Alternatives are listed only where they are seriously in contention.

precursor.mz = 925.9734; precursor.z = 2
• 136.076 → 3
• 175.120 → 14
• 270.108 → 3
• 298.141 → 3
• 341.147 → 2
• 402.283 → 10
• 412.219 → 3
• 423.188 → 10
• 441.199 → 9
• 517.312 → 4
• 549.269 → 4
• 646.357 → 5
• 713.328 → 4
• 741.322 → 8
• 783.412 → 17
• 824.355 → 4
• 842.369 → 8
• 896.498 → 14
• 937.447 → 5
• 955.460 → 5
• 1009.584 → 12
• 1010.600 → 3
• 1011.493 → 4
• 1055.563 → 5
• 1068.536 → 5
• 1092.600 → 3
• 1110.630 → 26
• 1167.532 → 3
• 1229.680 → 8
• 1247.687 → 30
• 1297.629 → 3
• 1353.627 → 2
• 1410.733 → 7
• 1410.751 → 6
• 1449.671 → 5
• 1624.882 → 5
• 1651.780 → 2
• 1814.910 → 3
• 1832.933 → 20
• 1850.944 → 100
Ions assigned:
y(1) +R: 175.120
y(3) +VK: 402.283
y(4) +D: 517.312
y(5) +E: 646.357
y(6) +H: 783.412
y(7) +L: 896.498
y(8) +L: 1009.584
y(9) +T: 1110.630
y(10) +H: 1247.687
y(11) +Y: 1410.751
y(13) +IT: 1624.882
b(4): 441.199
b(6) +YH: 741.322
b(7) +T: 842.369
b(8) +L: 955.460
b(9) +L: 1068.536
b(12) +HED: 1449.671
y(10)-H2O: 1229.680
b(4)-H2O: 423.188
b(7)-H2O: 824.355
b(8)-H2O: 937.447
a(6): 713.328
p: 1850.944
imm(Y): 136.076
Plausible peptides:
#1 [-17.0265]-QDITYHTLLHEDVKR (firm, 99%)
Mods: cyclisation to pyroglutamate on the N-terminus; Theoretical neutral mass: 1849.9323 Da; Error: -0.0 ppm; Explained intensity: 82%; Bond coverage: 11 of 14; Observed mass: 1849.932 Da; Order taken from the database: Q1-D2, I3-T4, V13-K14

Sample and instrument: The sample was sourced from Streptomyces rimosus subsp. rimosus. The sample: material: cells. Protein digestion was performed with trypsin. MS instrument: Q Exactive HF. Where isotope peaks gave a fragment's charge, it was converted to its singly charged m/z.